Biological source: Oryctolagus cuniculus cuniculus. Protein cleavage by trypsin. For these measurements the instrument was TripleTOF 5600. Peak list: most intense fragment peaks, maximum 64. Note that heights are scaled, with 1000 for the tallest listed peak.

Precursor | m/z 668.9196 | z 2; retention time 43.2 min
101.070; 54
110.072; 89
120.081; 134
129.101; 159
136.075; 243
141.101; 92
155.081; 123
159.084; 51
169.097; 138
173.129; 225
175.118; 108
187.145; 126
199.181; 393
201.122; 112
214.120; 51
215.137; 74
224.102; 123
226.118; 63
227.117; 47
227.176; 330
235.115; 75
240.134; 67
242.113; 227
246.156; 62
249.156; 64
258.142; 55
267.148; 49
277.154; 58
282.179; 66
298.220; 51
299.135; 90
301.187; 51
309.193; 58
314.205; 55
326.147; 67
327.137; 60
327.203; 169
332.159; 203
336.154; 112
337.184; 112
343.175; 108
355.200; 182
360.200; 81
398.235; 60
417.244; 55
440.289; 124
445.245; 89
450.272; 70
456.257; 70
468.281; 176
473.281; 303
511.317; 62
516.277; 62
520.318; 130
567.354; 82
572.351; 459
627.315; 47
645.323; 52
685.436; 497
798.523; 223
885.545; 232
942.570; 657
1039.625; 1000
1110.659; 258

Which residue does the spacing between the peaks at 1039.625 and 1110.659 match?
Spacing 71.034 -> alanine (A), residue mass 71.037.

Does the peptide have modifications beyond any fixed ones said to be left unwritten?
Nope.

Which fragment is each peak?
175.118: y1 +R, 246.156: y2 +A, 360.200: y3 +N, 473.281: y4 +L, 572.351: y5 +V, 685.436: y6 +L, 798.523: y7 +L, 885.545: y8 +S, 942.570: y9 +G, 1039.625: y10 +P, 520.318: y10 2+, 1110.659: y11 +A, 227.176: b2 +LL, 343.175: y3-NH3, 456.257: y4-NH3, 511.317: y10-H2O 2+, 199.181: a2, 141.101: internal-AP-CO, 155.081: internal-PG, 169.097: internal-AP, 173.129: internal-SL-CO, 201.122: internal-SL, 224.102: internal-PGS-H2O, 226.118: internal-APG, 242.113: internal-PGS, 282.179: internal-LAP, 314.205: internal-SLL, 327.203: internal-VLN, 355.200: internal-PGSL, 440.289: internal-LVLN, 468.281: internal-PGSLL

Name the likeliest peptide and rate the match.
LLAPGSLLVLNAR (prob. 99%)

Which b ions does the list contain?
b2.

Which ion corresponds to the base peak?
Peak m/z 1039.625 -> y10: the last 10 residues (PGSLLVLNAR), charge 1+.

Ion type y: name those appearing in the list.
y1, y2, y3, y4, y5, y6, y7, y8, y9, y10 and y11.

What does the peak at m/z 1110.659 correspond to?
The annotation at m/z 1110.659 is y11, which stands for the last 11 residues (APGSLLVLNAR), charge 1+.